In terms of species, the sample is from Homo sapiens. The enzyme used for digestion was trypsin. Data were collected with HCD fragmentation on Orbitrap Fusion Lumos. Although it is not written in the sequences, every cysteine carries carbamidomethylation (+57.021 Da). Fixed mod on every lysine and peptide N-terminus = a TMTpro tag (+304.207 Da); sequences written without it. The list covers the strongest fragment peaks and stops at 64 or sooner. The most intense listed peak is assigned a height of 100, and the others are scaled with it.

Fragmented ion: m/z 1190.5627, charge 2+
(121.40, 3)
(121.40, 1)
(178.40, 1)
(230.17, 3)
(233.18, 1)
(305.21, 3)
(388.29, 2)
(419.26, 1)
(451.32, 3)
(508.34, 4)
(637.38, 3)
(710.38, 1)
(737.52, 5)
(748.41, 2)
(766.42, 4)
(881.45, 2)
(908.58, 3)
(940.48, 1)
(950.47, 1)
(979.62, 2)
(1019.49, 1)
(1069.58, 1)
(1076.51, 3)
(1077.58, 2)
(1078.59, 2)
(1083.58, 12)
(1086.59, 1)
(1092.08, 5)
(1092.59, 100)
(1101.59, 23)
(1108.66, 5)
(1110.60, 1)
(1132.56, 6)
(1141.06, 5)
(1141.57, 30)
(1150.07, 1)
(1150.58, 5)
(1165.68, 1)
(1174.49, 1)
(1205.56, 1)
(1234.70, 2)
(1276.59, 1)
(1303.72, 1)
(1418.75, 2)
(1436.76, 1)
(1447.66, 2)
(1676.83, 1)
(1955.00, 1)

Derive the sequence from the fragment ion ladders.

For precursor m/z 1190.5627 and charge 2+: neutral mass 2379.111 Da.

Start at 19.018 (water plus a proton) and follow the y series from the C-terminus:
y1 451.32: +432.30 = K(+304.21)
y2 508.34: +57.02 = G
y3 637.38: +129.04 = E
y4 766.42: +129.04 = E
y5 881.45: +115.03 = D
Gap from the last y ion to MH+: 1498.67 = residues not identified by this step

The b series goes from the N-terminus, and its starting value is a proton (1.007):
b1 737.52: +736.51 = K(+304.21) with the terminal +304.21
b3 908.58: +171.06 = tentatively G + N, order unknown
b4 979.62: +71.04 = A
b5 1108.66: +129.04 = E
b6 1165.68: +57.02 = G

The complement of y 881.45 lies 334.00 from b 1165.68: residues not identified by this step

So far the sequence reads K(171.06 Da)AEG(334.00 Da)DEEGK, with masses in place of the unread parts.

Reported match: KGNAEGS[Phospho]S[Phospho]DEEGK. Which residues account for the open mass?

171.06: GN, 171.064 by calculation
334.00: S[Phospho]S[Phospho], 333.997 by calculation
The peptide's calculated mass is 2379.118 Da.

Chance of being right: 99%
Assigned peaks: 1141.57 = parent-H3PO4 2+; 737.52 = b1; 1108.66 = b5; 766.42 = y4; 508.34 = y2; 451.32 = y1; 637.38 = y3; 305.21 = tag ion; 908.58 = b3; 1234.70 = b7-H3PO4; 979.62 = b4; 748.41 = y4-H2O; 881.45 = y5; 950.47 = y6-H3PO4; 1165.68 = b6; 1174.49 = y8-H3PO4